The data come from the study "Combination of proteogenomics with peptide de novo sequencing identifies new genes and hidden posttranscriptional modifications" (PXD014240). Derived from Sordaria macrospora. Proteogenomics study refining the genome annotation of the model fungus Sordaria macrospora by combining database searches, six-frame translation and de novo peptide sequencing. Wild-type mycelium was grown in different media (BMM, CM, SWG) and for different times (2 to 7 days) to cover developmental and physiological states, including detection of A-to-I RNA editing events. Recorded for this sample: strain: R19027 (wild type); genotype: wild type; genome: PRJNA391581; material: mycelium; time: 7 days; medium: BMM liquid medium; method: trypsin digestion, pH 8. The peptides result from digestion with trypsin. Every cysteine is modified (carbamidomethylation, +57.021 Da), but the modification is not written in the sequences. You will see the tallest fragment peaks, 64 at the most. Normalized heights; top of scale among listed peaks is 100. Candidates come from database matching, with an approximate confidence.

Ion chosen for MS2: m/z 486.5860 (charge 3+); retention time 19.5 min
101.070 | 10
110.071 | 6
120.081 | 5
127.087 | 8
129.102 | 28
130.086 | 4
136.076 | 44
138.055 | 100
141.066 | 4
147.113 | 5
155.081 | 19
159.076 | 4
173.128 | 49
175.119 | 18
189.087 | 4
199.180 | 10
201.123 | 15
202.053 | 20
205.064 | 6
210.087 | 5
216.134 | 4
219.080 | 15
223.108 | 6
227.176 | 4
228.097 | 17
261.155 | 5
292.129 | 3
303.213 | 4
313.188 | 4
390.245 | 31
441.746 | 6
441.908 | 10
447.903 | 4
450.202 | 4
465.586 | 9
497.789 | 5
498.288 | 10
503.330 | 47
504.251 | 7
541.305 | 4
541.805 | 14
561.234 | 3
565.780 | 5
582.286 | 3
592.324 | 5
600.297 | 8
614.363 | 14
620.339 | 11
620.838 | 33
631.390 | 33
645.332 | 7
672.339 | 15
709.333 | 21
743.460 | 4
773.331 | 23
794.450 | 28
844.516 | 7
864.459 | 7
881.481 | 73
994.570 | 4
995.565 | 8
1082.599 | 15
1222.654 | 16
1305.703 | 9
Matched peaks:
175.119 → y1
303.213 → y2
390.245 → y3
503.330 → y4
631.390 → y5
794.450 → y6
881.481 → y7
994.570 → y8
497.789 → y8(2+)
541.305 → y9(2+)
620.339 → y11(2+)
219.080 → b2
614.363 → y5-17
864.459 → y7-17
1222.654 → y11-17
155.081 → b2-64
600.297 → b7-64
101.070 → immonium Q
136.076 → immonium Y
Rank 1: AM[Oxidation]GTSLSYQISKR (99%)
Elemental formula: C61H104N18O21S | Bonds covered: 10 of 12 | Protein match: Glutamate synthase [NADH] (SMACR_02431, A0A8S8ZNE8) | Protein positions: 1328-1340 | Organism: Sordaria macrospora | Order taken from the database: A1-M2, G3-T4